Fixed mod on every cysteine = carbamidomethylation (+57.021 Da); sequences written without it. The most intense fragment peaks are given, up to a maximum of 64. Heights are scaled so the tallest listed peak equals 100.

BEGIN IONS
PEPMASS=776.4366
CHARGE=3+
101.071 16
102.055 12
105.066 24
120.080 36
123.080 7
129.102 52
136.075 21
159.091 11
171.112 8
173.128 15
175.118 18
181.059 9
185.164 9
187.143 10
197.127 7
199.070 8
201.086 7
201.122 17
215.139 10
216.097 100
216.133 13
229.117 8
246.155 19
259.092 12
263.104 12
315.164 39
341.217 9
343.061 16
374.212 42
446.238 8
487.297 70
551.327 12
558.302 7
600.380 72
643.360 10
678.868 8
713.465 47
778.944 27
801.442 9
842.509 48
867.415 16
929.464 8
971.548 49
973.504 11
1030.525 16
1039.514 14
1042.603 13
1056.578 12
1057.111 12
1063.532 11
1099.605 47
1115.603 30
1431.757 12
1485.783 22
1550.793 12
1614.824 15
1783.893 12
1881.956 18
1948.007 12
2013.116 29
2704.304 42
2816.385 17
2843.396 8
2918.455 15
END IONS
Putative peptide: SQVFSKPILDLGAEELILQAR (prob. 99%)
Mods: none; Cleavages seen: 13 of 20; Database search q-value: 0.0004; Protein: Armadillo repeat-containing protein 6 (Armc6, Q8BNU0); Location: 412-432; Organism: Mus musculus; Neutral mass: 2326.288 Da
Peak identities: 101.071 immonium Q; 102.055 immonium E; 120.080 immonium F; 171.112 internal-LG; 175.118 y1; 199.070 b2-NH3; 201.086 internal-AE; 201.122 internal-LD-CO; 216.097 b2; 216.133 internal-SK; 229.117 internal-LD; 246.155 y2; 259.092 internal-EE; 315.164 b3; 374.212 y3; 487.297 y4; 558.302 b10 2+; 600.380 y5; 643.360 b12 2+; 678.868 b13 2+; 713.465 y6; 842.509 y7; 971.548 y8; 1099.605 y10; 1115.603 b10; 1485.783 b14; 1614.824 b15; 2013.116 y18

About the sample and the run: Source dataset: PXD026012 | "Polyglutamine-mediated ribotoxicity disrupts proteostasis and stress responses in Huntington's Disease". The study covers Homo sapiens and Mus musculus. Sample details: method: HCD, Orbitrap MS/MS peak list (MaxQuant). Proteins were proteolysed with trypsin. These are deconvoluted peaks, so an ion of higher charge, the precursor included, can appear at its 1+ m/z.